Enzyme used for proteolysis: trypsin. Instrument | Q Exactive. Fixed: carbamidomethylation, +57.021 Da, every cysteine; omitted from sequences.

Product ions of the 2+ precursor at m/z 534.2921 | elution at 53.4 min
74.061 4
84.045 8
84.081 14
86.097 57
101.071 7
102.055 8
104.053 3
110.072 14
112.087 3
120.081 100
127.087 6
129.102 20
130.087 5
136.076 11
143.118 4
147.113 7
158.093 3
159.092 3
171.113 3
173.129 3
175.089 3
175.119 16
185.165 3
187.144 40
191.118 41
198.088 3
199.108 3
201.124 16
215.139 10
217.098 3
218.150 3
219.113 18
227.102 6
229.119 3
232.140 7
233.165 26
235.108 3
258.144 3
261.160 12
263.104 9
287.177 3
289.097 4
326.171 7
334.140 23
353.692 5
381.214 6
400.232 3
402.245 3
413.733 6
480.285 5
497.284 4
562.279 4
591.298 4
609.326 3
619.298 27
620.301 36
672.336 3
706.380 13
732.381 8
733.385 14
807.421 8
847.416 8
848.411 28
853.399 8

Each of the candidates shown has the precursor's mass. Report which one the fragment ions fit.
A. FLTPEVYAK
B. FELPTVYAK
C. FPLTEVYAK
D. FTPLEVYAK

Final answer: A, FLTPEVYAK. Ion types: b and y; matched: 9 for A, 4 for B, 5 for C and 5 for D.

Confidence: 0.99
Labelled peaks:
- 147.113: y1 +K
- 218.150: y2 +A
- 381.214: y3 +Y
- 480.285: y4 +V
- 609.326: y5 +E
- 706.380: y6 +P
- 353.692: y6²⁺
- 807.421: y7 +T
- 261.160: b2 +FL
- 129.102: y1-H2O
- 130.087: y1-NH3
- 201.124: y2-NH3
- 233.165: a2
- 326.171: internal PEV
- 74.061: T immonium
- 84.045: E-H2O immonium
- 84.081: K-NH3 immonium
- 86.097: L/I immonium
- 102.055: E immonium
- 120.081: F immonium
- 136.076: Y immonium
Apparently also in the isolation window: AFDIGCAVGR/2 at m/z 533.26, with y1 175.119, b2 219.113, y2 232.140, b3 334.140, y4 402.245, y5 562.279, y6 619.298, y7 732.381, y8 847.416